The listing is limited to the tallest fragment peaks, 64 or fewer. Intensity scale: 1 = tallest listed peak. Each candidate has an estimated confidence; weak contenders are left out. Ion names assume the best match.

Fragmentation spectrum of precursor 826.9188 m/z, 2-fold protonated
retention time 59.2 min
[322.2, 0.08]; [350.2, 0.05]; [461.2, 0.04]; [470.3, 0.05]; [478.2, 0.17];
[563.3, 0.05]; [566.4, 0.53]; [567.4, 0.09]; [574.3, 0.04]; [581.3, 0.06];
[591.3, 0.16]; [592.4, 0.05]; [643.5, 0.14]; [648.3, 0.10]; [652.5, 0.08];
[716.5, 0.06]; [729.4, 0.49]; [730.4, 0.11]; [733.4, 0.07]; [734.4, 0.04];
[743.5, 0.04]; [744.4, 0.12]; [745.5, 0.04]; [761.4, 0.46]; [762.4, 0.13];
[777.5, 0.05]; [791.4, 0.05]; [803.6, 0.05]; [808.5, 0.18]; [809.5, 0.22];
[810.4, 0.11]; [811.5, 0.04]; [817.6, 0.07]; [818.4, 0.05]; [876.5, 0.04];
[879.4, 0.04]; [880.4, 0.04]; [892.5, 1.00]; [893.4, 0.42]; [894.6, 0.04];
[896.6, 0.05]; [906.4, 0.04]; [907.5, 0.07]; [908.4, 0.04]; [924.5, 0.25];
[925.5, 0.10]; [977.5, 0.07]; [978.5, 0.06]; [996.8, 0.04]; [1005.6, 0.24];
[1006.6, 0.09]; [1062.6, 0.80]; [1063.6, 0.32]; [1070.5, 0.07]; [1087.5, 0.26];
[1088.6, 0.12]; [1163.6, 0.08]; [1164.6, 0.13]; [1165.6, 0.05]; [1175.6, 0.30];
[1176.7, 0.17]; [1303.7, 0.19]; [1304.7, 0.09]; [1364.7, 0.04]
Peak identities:
ion	m/z
y4	566.4
y5 +Y	729.4
y6 +Y	892.5
y7 +I	1005.6
y8 +G	1062.6
y9 +L	1175.6
y10 +Q	1303.7
y10^2+	652.5
b2 +WY	350.2
b3 +Q	478.2
b4 +L	591.3
b5 +G	648.3
b6 +I	761.4
b7 +Y	924.5
b8 +Y	1087.5
b3-NH3	461.2
b4-NH3	574.3
b6-H2O	743.5
b6-NH3	744.4
b7-H2O	906.4
b7-NH3	907.5
b8-NH3	1070.5
a4	563.3
a6	733.4
y2 or a2	322.2
y4 isotope	567.4
b4 isotope	592.4
y5 isotope	730.4
b6-NH3 isotope	745.5
b6 isotope	762.4
y6 isotope	893.4
b7-NH3 isotope	908.4
b7 isotope	925.5
y7 isotope	1006.6
y8 isotope	1063.6
b8 isotope	1088.6
y9 isotope	1176.7
y10 isotope	1304.7
Sequence: WYQLGIYYPFFR 0.99
PTMs: none
Bonds covered: 7 of 11
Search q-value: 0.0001
Taxon: Chlamydomonas reinhardtii
Observed mass: 1651.823 Da
Residues whose order the peaks leave open: W1-Y2, P9-R12

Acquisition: organism=Chlamydomonas reinhardtii. The sample: run type: fraction series; material: whole cells; fraction: 50. Proteolysis: trypsin. Fragmentation technique: CID. MS2 resolution: low (0.5 m/z tolerance).